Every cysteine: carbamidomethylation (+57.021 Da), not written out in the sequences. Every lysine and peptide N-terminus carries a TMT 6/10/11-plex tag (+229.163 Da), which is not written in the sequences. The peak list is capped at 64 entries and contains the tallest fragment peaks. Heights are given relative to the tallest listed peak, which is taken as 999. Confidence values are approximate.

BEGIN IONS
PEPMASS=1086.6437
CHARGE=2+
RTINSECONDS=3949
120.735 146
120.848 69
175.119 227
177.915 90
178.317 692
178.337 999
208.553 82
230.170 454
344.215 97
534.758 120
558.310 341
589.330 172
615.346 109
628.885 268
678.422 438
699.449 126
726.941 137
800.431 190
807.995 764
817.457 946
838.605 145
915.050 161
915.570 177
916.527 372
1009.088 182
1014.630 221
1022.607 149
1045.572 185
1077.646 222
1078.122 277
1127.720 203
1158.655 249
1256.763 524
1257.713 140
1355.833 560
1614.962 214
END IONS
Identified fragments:
175.119  y1
230.170  cleaved tag
344.215  b1
558.310  b3
628.885  b7(2+)
678.422  b8(2+)
726.941  b9(2+)
800.431  y7-NH3
807.995  y12(2+)
817.457  y7
915.050  y14(2+)
915.570  b4
916.527  y8
1014.630  b5
1045.572  y9
1077.646  p-H2O(2+)
1078.122  p-NH3(2+)
1127.720  b6
1158.655  y10
1256.763  b7
1257.713  y11
1355.833  b8
1614.962  y12
Candidate: NVDKVLEVPPVVYSR, probability 0.99
PTMs: only the fixed ones | Elemental formula: C94[13C]8H168N22[15N]2O27 | Share of listed intensity explained: 71% | Bond coverage: 9 of 14 | Protein: Cytosolic acyl coenzyme A thioester hydrolase (ACOT7, O00154) | Protein positions: 169-183 | Species: Homo sapiens | Neutral mass: 2171.273 Da | Order not fixed by the main ion series: V2-D3, P10-S14

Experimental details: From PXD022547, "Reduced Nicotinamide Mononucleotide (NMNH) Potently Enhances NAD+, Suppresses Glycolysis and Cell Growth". Species: Homo sapiens. Conditions of this sample: material: cultured cells. Digestion was done with trypsin. Acquired on Orbitrap Fusion Lumos with HCD.